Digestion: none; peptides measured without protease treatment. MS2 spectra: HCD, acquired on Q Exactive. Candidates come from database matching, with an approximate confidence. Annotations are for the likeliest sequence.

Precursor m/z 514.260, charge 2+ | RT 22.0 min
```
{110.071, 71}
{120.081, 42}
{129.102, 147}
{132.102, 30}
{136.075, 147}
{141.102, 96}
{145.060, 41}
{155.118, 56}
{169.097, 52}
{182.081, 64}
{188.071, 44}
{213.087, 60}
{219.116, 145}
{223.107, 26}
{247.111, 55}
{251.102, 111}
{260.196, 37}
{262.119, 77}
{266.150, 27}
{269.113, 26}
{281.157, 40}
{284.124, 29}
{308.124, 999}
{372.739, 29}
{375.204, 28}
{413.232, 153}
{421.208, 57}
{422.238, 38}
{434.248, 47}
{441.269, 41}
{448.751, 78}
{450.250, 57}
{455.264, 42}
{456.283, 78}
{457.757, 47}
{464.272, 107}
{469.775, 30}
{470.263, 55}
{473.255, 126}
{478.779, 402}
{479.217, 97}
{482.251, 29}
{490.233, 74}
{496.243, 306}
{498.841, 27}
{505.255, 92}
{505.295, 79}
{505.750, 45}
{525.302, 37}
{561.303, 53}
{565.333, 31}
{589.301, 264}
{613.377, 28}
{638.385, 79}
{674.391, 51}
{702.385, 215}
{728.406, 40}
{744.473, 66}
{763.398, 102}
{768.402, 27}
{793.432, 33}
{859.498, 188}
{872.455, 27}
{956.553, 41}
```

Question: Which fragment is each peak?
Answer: 182.081 is y(1) +Y | 269.113 is y(2) +S | 247.111 is b(2) +M(+15.99)V | 375.204 is b(3) +K | 490.233 is b(4) +D | 589.301 is b(5) +V | 702.385 is b(6) +I | 251.102 is y(2)-18 | 308.124 is y(3)-18 | 421.208 is y(4)-18 | 763.398 is y(7)-18 | 525.302 is b(5)-64 | 638.385 is b(6)-64 | 219.116 is a(2) | 561.303 is a(5) | 674.391 is a(6) | 505.255 is prec-18^2 | 505.750 is prec-17^2 | 145.060 is int GS | 456.283 is int KDVI | 136.075 is imm Y

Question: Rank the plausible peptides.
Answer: M(+15.99)VKDVIGSY
Match confidence: near certain
Also possible: none

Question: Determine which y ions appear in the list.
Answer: y1 and y2.